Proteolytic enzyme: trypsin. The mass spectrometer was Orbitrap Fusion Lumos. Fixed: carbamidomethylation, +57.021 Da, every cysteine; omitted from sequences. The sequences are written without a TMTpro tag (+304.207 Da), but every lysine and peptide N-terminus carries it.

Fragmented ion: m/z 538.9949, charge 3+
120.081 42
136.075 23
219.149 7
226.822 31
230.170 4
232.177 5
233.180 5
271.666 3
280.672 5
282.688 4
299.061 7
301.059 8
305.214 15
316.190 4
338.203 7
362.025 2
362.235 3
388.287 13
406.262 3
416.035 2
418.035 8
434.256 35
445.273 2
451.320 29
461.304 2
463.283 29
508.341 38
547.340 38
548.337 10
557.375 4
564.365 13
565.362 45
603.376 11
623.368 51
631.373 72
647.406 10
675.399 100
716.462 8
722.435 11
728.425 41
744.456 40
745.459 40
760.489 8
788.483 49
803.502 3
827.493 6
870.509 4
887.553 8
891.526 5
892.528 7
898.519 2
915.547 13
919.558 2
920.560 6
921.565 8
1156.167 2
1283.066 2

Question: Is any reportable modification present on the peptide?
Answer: No modification to report.

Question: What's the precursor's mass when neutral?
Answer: The m/z less the proton mass (1.00728), all multiplied by 3, is 1613.963 Da.

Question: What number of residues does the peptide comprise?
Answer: Residue count: 8.

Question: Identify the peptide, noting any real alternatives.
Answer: ELQLVYNK
How sure: 0.99

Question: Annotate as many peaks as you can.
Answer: y1 at 451.320, y2 at 565.362, y3 at 728.425, y4 at 827.493, b1 at 434.256, b2 at 547.340, b3 at 675.399, b4 at 788.483, b5 at 887.553, y2-NH3 at 548.337, a1 at 406.262, a3 at 647.406, a4 at 760.489, imm. Y at 136.075, intact tag at 305.214

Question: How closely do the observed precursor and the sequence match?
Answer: Since the calculated m/z is 538.9952, the error works out to -0.6 ppm.

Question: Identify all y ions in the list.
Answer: y1, y2, y3 and y4.